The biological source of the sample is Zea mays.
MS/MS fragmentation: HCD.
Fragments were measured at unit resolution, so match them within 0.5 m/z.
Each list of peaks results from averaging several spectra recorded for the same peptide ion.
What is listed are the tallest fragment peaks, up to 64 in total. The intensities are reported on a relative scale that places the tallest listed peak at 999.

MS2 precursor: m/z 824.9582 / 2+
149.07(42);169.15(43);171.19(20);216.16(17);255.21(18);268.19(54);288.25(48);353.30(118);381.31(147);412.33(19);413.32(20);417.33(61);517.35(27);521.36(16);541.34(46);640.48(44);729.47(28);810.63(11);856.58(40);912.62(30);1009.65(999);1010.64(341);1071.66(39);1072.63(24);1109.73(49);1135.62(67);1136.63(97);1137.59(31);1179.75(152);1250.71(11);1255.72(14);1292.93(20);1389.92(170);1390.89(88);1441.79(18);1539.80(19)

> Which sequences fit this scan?
MQPIAVPAIPVDEIR (confidence 99%)

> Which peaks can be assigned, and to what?
mz,ion
288.25,y2
417.33,y3
541.34,b5
640.48,b6
912.62,y8
1009.65,y9
1010.64,y9 isotope
1179.75,y11
1389.92,y13
1390.89,y13 isotope